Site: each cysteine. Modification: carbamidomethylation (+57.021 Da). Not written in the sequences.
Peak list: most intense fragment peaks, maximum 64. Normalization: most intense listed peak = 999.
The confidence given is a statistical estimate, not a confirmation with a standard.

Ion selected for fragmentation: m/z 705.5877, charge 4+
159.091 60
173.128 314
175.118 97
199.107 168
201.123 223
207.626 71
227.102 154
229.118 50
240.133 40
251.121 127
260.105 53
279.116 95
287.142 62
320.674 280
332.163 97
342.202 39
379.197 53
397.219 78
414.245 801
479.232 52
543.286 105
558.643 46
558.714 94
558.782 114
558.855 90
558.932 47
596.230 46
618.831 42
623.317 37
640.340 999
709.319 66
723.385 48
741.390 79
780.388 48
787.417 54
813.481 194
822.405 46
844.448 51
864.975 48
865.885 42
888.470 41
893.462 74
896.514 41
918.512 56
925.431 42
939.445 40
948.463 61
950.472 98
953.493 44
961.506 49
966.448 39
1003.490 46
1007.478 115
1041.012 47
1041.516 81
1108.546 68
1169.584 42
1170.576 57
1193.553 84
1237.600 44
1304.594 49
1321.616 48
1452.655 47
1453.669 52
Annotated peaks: 159.091 imm. W, 173.128 a2, 175.118 y1, 199.107 int TP, 201.123 b2, 207.626 y4 2+, 227.102 int PE, 229.118 int LD, 240.133 int PAA, 251.121 int MF-CO, 260.105 int MQ, 279.116 int MF, 320.674 y6 2+, 332.163 b3, 342.202 int LLD, 397.219 y4-NH3, 414.245 y4, 479.232 b4, 543.286 y5, 558.782 y10 2+, 623.317 y6-NH3, 640.340 y6, 723.385 y7-H2O, 741.390 y7, 939.445 y17-NH3 2+, 1003.490 y9, 1041.012 y18 2+, 1041.516 y18 2+ 13C
Possible identities:
  SLMFMQWGQLLDHDLDFTPEPAAR isolated at M+1: 85%
  anything else: 15%
Elemental formula: C127H188N32O37S2; Monoisotopic mass: 2817.3255 Da; Bond coverage: 11 of 23; Residues the ladder does not order: S1-L2, M5-Q6, W7-D14, D16-F17, P21-A23

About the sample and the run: Species: Homo sapiens. Recorded for this sample: strain: NB4; material: cells; medium: RPMI-1640; method: label-free nanoLC-MS/MS, Q Exactive, Top10 HCD. The protease here was trypsin. The fragments were produced by HCD.